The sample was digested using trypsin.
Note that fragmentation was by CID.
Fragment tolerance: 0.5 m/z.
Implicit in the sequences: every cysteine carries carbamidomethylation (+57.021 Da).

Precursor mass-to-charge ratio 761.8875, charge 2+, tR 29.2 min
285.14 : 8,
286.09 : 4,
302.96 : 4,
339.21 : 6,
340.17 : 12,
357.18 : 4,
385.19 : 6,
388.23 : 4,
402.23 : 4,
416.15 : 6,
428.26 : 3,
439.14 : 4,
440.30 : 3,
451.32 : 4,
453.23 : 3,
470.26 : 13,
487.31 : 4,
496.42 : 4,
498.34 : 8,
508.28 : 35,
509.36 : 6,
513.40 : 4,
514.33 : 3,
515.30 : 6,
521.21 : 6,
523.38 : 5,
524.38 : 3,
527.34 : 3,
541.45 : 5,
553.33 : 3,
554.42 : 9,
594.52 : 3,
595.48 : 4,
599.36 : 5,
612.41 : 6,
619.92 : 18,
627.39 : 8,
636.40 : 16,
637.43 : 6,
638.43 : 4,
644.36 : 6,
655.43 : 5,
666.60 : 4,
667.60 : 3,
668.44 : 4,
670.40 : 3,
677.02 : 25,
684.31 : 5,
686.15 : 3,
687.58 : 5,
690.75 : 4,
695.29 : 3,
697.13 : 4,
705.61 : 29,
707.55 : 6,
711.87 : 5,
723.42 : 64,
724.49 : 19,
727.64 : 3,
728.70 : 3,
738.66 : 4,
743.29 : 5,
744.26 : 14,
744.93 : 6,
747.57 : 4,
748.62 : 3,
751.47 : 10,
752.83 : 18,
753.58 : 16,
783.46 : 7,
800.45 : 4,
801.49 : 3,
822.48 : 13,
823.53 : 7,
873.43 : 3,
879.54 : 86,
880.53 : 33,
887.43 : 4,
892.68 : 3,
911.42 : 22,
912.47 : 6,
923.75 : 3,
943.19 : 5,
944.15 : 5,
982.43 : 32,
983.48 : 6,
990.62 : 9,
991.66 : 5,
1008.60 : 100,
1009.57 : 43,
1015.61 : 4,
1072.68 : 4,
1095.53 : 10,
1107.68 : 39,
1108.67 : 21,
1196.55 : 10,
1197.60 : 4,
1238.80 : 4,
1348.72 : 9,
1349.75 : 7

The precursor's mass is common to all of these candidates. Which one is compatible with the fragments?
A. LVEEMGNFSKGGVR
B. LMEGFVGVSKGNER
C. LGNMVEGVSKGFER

Candidate C, LGNMVEGVSKGFER. The matched b and y ions number 4 for A, 6 for B and 23 for C.

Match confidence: very high, 99%
Peak annotations: y3 (451.32), y4 (508.28), y5 (636.40), y6 (723.42), y7 (822.48), y8 (879.54), y9 (1008.60), y10 (1107.68), y10^2 (554.42), y11^2 (619.92), y12^2 (677.02), y13^2 (705.61), b3 (285.14), b4 (416.15), b5 (515.30), b6 (644.36), b8 (800.45), b9 (887.43), b10 (1015.61), b11 (1072.68), b13 (1348.72), y9-H2O (990.62), b5-NH3 (498.34), b6-NH3 (627.39), b7-NH3 (684.31), b8-NH3 (783.46), a4 (388.23), a5 (487.31), prec-H2O^2 (752.83), y4 isotope (509.36), y5 isotope (637.43), y6 isotope (724.49), y7 isotope (823.53), y8 isotope (880.53), y9-H2O isotope (991.66), y9 isotope (1009.57), y10 isotope (1108.67), b13 isotope (1349.75)